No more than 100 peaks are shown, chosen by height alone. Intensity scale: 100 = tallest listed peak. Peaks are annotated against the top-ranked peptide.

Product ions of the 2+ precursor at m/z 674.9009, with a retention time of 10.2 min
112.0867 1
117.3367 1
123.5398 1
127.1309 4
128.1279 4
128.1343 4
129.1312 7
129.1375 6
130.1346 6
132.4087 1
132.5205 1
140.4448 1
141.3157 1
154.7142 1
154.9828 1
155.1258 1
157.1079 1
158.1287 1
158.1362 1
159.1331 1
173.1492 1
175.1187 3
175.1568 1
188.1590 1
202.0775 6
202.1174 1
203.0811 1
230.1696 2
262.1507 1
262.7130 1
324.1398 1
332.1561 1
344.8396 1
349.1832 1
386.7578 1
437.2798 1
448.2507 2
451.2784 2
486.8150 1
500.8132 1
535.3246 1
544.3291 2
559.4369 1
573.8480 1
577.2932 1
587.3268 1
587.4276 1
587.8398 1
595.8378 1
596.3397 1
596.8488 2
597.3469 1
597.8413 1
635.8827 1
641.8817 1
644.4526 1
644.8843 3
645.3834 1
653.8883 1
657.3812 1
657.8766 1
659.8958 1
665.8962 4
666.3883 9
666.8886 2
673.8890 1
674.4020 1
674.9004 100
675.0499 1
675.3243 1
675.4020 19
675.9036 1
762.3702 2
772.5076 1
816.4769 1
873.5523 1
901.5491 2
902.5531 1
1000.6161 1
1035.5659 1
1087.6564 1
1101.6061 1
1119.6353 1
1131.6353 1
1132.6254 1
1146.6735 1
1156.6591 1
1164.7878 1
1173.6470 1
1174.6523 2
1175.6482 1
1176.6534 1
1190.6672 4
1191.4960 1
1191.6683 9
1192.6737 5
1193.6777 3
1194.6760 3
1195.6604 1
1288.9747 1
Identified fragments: y1+ (175.1187), y2+ (262.1507), y3+ (349.1832), y4+ (448.2507), y5+ (577.2932), y7+ (762.3702), b1+ (587.4276), b2+ (644.4526), b3+ (772.5076), b4+ (901.5491), b4++ (451.2784), b5+ (1000.6161), b5++ (500.8132), b6+ (1087.6564), b6++ (544.3291), b7++ (587.8398), y1-H2O+ (157.1079), y3-NH3+ (332.1561), b6-H2O++ (535.3246), a1+ (559.4369), a4+ (873.5523), p-H2O++ (665.8962), p-NH3++ (666.3883), p++ (674.9004), imm R-NH3 (112.0867), tag ion (230.1696), reporter (127.1309), reporter (128.1279), reporter (128.1343), reporter (129.1312), reporter (129.1375), reporter (130.1346), p-NH3++ iso1 (666.8886), p++ iso1 (675.4020), p++ iso2 (675.9036), b4+ iso1 (902.5531)
Sequence: [+229.1629]-K[+229.1629]GQEVSSR
How sure: 99%
Precursor error: -0.3 ppm; Intensity explained: 76%; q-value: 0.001; Source protein: DUF4836 family protein (EU348_18380, A0A411DRQ7); Protein positions: 119-126; Observed mass: 1347.787 Da; Order not shown by the fragments: none

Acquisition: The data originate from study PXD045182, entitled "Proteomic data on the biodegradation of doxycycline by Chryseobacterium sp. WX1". Source organism: Chryseobacterium sp. P567. Conditions of this sample: strain: WX1; material: cells; time: 24 h; medium: doxycycline degradation medium. Proteins were cut into peptides with trypsin. Recorded with HCD fragmentation (instrument: Orbitrap Exploris 480).